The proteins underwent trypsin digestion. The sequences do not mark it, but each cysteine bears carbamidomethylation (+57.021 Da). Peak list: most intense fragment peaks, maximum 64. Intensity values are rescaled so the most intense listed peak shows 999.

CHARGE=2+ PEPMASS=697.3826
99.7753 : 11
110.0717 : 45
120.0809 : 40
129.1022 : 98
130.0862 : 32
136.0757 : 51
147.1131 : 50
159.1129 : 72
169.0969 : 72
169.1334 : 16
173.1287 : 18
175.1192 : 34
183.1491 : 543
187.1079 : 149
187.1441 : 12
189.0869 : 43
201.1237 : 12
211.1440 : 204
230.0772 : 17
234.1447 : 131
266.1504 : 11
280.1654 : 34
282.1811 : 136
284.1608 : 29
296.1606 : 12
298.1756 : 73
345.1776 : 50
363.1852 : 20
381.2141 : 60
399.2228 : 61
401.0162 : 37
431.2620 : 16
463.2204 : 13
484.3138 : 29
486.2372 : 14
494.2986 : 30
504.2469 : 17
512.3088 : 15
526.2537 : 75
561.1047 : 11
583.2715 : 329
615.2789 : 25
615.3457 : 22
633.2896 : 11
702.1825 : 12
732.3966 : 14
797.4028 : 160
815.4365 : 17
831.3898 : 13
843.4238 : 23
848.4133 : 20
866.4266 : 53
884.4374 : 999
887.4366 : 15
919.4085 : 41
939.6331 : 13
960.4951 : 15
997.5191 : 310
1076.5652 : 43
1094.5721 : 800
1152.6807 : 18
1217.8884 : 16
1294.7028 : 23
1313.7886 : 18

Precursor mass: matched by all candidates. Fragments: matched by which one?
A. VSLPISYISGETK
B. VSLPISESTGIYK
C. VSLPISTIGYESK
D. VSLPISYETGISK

C.

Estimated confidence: 0.99
Labelled peaks:
147.1131	y(1)
234.1447	y(2)
363.1852	y(3)
526.2537	y(4)
583.2715	y(5)
797.4028	y(7)
884.4374	y(8)
997.5191	y(9)
1094.5721	y(10)
187.1079	b(2)
129.1022	y(1)-18
130.0862	y(1)-17
345.1776	y(3)-18
866.4266	y(8)-18
1076.5652	y(10)-18
169.0969	b(2)-18
282.1811	b(3)-18
159.1129	a(2)
173.1287	internal SL-28
183.1491	internal LP-28
189.0869	internal ST
201.1237	internal SL
211.1440	internal LP
280.1654	internal SLP-18
298.1756	internal SLP
399.2228	internal PIST
463.2204	internal IGYE
512.3088	internal PISTI
136.0757	immonium Y